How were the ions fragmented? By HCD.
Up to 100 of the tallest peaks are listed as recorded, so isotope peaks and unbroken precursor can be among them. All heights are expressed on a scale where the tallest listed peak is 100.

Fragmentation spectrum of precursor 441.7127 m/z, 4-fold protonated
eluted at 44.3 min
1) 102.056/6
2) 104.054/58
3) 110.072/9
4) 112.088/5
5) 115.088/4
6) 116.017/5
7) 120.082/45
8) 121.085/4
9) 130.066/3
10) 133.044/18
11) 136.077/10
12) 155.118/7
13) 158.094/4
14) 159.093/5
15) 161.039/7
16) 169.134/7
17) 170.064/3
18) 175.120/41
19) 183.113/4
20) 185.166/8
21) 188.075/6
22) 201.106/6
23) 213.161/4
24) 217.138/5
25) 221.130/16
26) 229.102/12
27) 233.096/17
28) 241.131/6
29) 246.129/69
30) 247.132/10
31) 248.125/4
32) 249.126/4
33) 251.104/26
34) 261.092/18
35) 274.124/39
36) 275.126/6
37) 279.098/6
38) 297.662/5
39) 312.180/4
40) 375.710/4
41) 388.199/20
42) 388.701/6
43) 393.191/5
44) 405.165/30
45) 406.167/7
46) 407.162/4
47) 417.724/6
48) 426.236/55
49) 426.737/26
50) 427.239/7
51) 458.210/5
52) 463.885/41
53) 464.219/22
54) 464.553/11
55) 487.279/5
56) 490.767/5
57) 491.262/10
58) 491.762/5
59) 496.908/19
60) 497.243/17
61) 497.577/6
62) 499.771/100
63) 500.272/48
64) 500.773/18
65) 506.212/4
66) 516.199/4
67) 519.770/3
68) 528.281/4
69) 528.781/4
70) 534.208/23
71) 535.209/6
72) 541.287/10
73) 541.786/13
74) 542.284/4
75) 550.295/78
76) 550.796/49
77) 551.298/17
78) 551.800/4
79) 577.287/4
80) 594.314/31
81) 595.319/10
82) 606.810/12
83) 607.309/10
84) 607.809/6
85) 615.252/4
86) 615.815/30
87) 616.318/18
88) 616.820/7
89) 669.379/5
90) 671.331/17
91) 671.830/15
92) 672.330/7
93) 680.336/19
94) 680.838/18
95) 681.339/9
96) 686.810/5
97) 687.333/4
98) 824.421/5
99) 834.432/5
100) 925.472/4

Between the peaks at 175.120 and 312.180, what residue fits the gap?
The gap equals 137.060 and corresponds to histidine (H), which has a residue mass of 137.059.

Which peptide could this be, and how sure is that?
C(+57.02)LMEMTFTRPANHR
How sure: 99%

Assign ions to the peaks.
m/z 102.056: imm(E)
m/z 104.054: imm(M)
m/z 110.072: imm(H)
m/z 112.088: imm(R-NH3)
m/z 120.082: imm(F)
m/z 121.085: imm(F) isotope
m/z 133.044: a1
m/z 158.094: y1-NH3
m/z 175.120: y1
m/z 221.130: int(TF-CO)
m/z 233.096: int(MT)
m/z 246.129: a2
m/z 247.132: a2 isotope
m/z 249.126: int(TF)
m/z 261.092: int(ME)
m/z 274.124: b2
m/z 275.126: b2 isotope
m/z 297.662: y5²⁺
m/z 312.180: y2
m/z 375.710: y6²⁺
m/z 405.165: b3
m/z 406.167: b3 isotope
m/z 417.724: y7-NH3²⁺
m/z 426.236: y7²⁺
m/z 426.737: y7²⁺ isotope
m/z 427.239: y7²⁺ 2nd isotope
m/z 490.767: y8-H2O²⁺
m/z 491.262: y8-NH3²⁺
m/z 491.762: y8-NH3²⁺ isotope
m/z 499.771: y8²⁺
m/z 500.272: y8²⁺ isotope
m/z 500.773: y8²⁺ 2nd isotope
m/z 506.212: a4
m/z 516.199: b4-H2O
m/z 534.208: b4
m/z 535.209: b4 isotope
m/z 541.287: y9-H2O²⁺
m/z 541.786: y9-NH3²⁺
m/z 542.284: y9-NH3²⁺ isotope
m/z 550.295: y9²⁺
m/z 550.796: y9²⁺ isotope
m/z 551.298: y9²⁺ 2nd isotope
m/z 551.800: y9²⁺ 3rd isotope
m/z 577.287: y5-NH3
m/z 594.314: y5
m/z 595.319: y5 isotope
m/z 606.810: y10-H2O²⁺
m/z 607.309: y10-H2O²⁺ isotope
m/z 607.809: y10-H2O²⁺ 2nd isotope
m/z 615.815: y10²⁺
m/z 616.318: y10²⁺ isotope
m/z 616.820: y10²⁺ 2nd isotope
m/z 671.331: y11-H2O²⁺
m/z 671.830: y11-H2O²⁺ isotope
m/z 672.330: y11-H2O²⁺ 2nd isotope
m/z 680.336: y11²⁺
m/z 680.838: y11²⁺ isotope
m/z 681.339: y11²⁺ 2nd isotope
m/z 834.432: y7-NH3